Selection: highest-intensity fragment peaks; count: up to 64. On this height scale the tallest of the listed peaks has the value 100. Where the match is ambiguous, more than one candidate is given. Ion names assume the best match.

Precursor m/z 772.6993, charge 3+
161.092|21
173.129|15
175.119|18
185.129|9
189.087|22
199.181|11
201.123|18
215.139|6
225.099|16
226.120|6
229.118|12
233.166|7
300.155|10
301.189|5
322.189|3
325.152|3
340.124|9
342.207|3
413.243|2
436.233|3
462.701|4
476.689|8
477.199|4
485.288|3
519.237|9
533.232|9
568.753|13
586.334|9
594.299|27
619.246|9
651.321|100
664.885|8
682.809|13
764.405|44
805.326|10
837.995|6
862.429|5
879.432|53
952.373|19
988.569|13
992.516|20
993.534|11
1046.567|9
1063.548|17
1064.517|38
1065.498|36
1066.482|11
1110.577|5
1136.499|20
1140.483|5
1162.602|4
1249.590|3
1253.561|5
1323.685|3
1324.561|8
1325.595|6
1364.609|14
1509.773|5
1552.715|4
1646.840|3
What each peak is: y1 +R = 175.119, y2 +F = 322.189, y3 +N = 436.233, y5 +GT = 594.299, y6 +G = 651.321, y7 +L = 764.405, y8 +D = 879.432, y9 +L = 992.516, y10 +A = 1063.548, y12 +FL = 1323.685, y14 +GE = 1509.773, y15 +H = 1646.840, y20^2 = 1064.517, b2 +ST = 189.087, b12 = 1253.561, b13 +A = 1324.561, b15 +LD = 1552.715, a2 = 161.092, int. LA = 185.129, int. LD-28 = 201.123, int. LD = 229.118, int. ALD = 300.155, int. LALD = 413.243, int. PD[Dehydrated]GTEH = 619.246
Peptide call: STPD[Dehydrated]GTEHGEFLALDLGGTNFR
Estimated probability: 35%
Other possibilities: STPDGT[Dehydrated]EHGEFLALDLGGTNFR (prob. 30%); STPDGTE[Dehydrated]HGEFLALDLGGTNFR (prob. 25%)
Protein: Hexokinase-2 (Hk2, O08528)
Protein's organism: Mus musculus
Measured neutral mass: 2315.076 Da

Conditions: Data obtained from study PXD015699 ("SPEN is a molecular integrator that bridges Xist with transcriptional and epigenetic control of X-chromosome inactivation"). Sampled organism(s): Mus musculus. Sample details: material: nuclear extract; extract: GFP-trap immunoprecipitate. The digestion used trypsin. The instrument was Q Exactive HF-X, and the fragmentation method was HCD.